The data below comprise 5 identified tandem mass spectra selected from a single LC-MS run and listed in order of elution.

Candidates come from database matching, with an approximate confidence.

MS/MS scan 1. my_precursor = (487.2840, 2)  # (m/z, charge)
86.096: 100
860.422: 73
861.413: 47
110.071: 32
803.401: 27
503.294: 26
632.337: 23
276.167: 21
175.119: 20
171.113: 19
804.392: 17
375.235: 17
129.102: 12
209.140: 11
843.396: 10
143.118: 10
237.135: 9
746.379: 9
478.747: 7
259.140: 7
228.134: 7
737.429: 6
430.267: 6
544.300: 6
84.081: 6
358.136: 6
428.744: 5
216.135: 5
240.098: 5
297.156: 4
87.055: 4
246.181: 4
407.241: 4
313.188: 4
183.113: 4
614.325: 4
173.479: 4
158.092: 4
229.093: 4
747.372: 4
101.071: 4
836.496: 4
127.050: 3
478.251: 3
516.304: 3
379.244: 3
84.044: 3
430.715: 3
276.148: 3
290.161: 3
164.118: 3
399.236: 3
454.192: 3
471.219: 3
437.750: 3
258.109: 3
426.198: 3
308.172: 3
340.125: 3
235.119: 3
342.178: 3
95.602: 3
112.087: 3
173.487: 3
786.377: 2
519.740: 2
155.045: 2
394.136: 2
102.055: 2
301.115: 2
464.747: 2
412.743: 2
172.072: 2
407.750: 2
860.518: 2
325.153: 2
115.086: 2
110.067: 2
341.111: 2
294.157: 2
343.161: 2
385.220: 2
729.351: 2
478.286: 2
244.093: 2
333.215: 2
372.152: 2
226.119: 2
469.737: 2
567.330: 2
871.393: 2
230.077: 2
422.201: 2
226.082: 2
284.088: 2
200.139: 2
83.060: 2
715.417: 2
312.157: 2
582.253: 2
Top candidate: HVGIHPSKV (prob. 99%)
Mass error: +3.0 ppm | Neutral mass: 972.553 Da
Marked peaks:
84.081  K-NH3 immonium
86.096  L/I immonium
110.071  H immonium
209.140  a2
237.135  b2
246.181  y2
276.148  b3-H2O
294.157  b3
308.172  internal GIH
313.188  internal PSK
333.215  y3
379.244  a4
407.241  b4
428.744  b8^2
430.267  y4
516.304  a5
544.300  b5
567.330  y5
737.429  y7
836.496  y8

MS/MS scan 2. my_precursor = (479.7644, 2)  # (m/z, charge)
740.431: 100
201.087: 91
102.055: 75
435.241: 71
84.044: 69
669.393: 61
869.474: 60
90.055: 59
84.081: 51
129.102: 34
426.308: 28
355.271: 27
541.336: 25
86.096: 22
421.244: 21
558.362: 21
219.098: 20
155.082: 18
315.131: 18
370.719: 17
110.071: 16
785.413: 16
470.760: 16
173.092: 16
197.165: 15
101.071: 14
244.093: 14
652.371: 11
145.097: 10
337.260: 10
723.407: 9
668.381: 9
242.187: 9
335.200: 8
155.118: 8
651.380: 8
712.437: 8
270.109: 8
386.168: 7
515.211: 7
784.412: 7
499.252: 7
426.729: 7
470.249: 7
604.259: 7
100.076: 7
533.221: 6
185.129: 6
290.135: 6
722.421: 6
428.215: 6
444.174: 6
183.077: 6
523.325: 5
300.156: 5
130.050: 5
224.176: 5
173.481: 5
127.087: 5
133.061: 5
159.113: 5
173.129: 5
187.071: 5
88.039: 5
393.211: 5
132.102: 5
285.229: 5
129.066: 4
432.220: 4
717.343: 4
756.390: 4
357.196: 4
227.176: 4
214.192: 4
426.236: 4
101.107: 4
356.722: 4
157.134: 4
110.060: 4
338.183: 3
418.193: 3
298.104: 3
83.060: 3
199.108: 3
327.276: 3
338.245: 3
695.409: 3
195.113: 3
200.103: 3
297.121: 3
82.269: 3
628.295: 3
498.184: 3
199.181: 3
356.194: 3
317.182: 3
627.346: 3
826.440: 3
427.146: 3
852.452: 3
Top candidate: KLLADQAEA (prob. 99%)
Mass error: +1.2 ppm | Taxon: Homo sapiens | Neutral mass: 957.514 Da
Marked peaks:
84.044  E-H2O immonium
84.081  K-NH3 immonium
86.096  L/I immonium
88.039  D immonium
90.055  y1
101.071  Q immonium
101.107  a1
102.055  E immonium
157.134  internal LA-CO
185.129  internal LA
187.071  internal AD
199.181  internal LL-CO
200.103  internal QA
201.087  y2-H2O
214.192  a2
219.098  y2
224.176  b2-H2O
227.176  internal LL
242.187  b2
244.093  internal DQ
290.135  y3
300.156  internal LAD
315.131  internal ADQ
327.276  a3
335.200  b6^2
337.260  b3-H2O
338.245  b3-NH3
355.271  b3
370.719  b7^2
386.168  internal ADQA
418.193  y4
426.236  b8-H2O^2
426.308  b4
426.729  b8-NH3^2
428.215  internal LADQ
435.241  b8^2
444.174  internal DQAE
470.760  precursor-H2O^2
515.211  y5-H2O
523.325  b5-H2O
533.221  y5
541.336  b5
604.259  y6
651.380  b6-H2O
652.371  b6-NH3
669.393  b6
712.437  a7
717.343  y7
722.421  b7-H2O
723.407  b7-NH3
740.431  b7
852.452  b8-NH3
869.474  b8

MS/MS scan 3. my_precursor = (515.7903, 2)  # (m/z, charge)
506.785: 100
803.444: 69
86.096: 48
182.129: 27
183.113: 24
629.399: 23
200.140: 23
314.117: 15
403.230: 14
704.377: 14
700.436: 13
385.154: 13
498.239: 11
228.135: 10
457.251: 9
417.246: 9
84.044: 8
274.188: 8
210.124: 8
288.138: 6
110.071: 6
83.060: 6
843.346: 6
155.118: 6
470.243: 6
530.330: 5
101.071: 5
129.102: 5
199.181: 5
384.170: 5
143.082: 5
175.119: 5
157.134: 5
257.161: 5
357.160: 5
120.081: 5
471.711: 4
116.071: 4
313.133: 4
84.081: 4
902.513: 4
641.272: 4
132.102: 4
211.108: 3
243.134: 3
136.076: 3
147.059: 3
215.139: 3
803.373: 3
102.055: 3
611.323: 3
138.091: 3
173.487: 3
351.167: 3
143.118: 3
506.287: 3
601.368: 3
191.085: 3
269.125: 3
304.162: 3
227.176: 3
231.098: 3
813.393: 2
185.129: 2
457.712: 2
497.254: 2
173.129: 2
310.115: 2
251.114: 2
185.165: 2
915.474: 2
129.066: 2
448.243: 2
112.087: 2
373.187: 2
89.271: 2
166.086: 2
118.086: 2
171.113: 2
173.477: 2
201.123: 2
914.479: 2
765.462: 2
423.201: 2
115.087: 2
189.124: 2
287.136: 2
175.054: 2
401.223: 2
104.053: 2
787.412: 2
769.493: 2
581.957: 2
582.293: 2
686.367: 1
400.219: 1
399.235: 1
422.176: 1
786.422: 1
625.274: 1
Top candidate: QVCAIIERV (prob. 99%)
Mass error: +1.9 ppm | Neutral mass: 1029.566 Da
Marked peaks:
84.044  E-H2O immonium
86.096  L/I immonium
101.071  a1
102.055  E immonium
112.087  R-NH3 immonium
118.086  y1
147.059  internal CA-CO
157.134  internal AI-CO
175.054  internal CA
185.129  internal AI
199.181  internal II-CO
200.140  a2
210.124  b2-H2O
211.108  b2-NH3
215.139  internal IE-CO
227.176  internal II
228.135  b2
243.134  internal IE
257.161  y2-NH3
274.188  y2
288.138  internal CAI
313.133  b3-H2O
314.117  b3-NH3
384.170  b4-H2O
385.154  b4-NH3
399.235  internal IER
401.223  internal CAII
403.230  y3
448.243  b8-H2O^2
457.251  b8^2
497.254  b5-H2O
498.239  b5-NH3
506.785  precursor-H2O^2
611.323  b6-NH3
629.399  y5
700.436  y6
786.422  y7-NH3
803.444  y7
902.513  y8

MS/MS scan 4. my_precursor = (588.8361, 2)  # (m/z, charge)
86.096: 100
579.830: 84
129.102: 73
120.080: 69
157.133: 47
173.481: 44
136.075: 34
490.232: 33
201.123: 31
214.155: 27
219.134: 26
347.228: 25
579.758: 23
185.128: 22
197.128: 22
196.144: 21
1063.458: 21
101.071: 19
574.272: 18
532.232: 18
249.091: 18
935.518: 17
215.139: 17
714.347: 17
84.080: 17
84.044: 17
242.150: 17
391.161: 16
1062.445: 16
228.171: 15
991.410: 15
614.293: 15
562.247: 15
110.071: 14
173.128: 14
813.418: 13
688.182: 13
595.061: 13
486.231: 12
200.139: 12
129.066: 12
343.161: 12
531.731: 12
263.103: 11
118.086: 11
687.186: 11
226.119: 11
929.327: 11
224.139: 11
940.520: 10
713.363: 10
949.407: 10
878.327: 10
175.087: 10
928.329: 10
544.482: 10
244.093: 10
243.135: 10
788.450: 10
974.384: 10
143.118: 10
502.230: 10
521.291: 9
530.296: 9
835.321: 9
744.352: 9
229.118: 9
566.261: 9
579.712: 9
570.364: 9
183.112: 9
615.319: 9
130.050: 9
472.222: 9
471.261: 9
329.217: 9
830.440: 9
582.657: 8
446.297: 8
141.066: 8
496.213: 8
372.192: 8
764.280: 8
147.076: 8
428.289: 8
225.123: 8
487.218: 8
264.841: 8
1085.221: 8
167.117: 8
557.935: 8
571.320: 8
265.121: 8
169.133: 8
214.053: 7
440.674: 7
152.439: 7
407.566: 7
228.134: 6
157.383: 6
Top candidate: QLFDQVVKTV (prob. 99%)
Mass error: +2.2 ppm | Taxon: Homo sapiens | Neutral mass: 1175.658 Da
Marked peaks:
84.044  Q-NH3 immonium
84.080  K-NH3 immonium
86.096  L/I immonium
101.071  a1
118.086  y1
120.080  F immonium
201.123  y2-H2O
214.155  a2
219.134  y2
224.139  b2-H2O
225.123  b2-NH3
242.150  b2
329.217  y3-H2O
343.161  internal DQV
347.228  y3
372.192  b3-NH3
391.161  internal FDQ
428.289  y4-H2O
446.297  y4
471.261  b8-NH3^2
486.231  b4-H2O
487.218  b4-NH3
490.232  internal FDQV
521.291  b9-H2O^2
530.296  b9^2
579.830  precursor-H2O^2
614.293  b5-H2O
713.363  b6-H2O
714.347  b6-NH3
788.450  y7
813.418  b7-NH3
830.440  b7
935.518  y8
940.520  b8-H2O

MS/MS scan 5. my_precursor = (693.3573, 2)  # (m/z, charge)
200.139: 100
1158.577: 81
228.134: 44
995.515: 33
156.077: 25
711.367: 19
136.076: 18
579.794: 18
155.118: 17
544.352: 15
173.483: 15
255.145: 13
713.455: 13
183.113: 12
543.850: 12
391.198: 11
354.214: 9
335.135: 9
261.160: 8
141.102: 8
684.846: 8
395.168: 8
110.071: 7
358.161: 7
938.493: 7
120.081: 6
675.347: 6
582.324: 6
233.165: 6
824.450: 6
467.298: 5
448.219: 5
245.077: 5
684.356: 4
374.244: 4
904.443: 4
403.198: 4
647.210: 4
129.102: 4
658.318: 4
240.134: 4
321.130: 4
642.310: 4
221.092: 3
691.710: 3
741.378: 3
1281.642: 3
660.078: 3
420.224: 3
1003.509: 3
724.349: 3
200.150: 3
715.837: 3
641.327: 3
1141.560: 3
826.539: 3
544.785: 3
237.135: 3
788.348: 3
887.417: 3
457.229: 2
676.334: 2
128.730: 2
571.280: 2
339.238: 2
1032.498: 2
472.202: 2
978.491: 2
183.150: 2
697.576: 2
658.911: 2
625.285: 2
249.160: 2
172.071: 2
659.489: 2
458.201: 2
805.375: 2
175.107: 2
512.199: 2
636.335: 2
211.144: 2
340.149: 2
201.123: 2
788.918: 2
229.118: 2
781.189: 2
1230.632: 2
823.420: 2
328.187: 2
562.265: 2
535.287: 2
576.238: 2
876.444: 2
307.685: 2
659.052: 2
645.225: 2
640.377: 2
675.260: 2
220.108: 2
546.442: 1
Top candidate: NIYGNIEDLVVH (prob. 99%)
Mass error: +1.0 ppm | Taxon: Homo sapiens | Neutral mass: 1384.700 Da
Marked peaks:
110.071  H immonium
136.076  Y immonium
156.077  y1
172.071  internal GN
200.139  a2
201.123  internal DL-CO
221.092  internal YG
228.134  b2
229.118  internal DL
237.135  y2-H2O
245.077  internal ED
255.145  y2
328.187  internal DLV
335.135  internal YGN
340.149  internal IED-H2O
354.214  y3
358.161  internal IED
391.198  b3
420.224  a4
448.219  b4
457.229  internal EDLV
467.298  y4
472.202  internal NIED
562.265  b5
571.280  y10-NH3^2
579.794  y10^2
582.324  y5
636.335  y11^2
658.318  b6-NH3
675.347  b6
684.356  precursor-H2O^2
684.846  precursor-NH3^2
711.367  y6
824.450  y7
938.493  y8
978.491  y9-NH3
995.515  y9
1032.498  b9
1141.560  y10-NH3
1158.577  y10
1230.632  b11

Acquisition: Sampled organism(s): Homo sapiens. Sample details: run type: fraction series; strain: SK-N-MC expressing HLA-A*02:01; material: cells; health: Ewing sarcoma; treatment: interferon gamma; dose: 100 IU/mL; time: 24 h; extract: HLA class I peptides (bb7.2 immunoprecipitation); fraction: 2. The peptides went into the measurement without being digested by a protease. The spectra come from Orbitrap Fusion, and fragmentation was by HCD.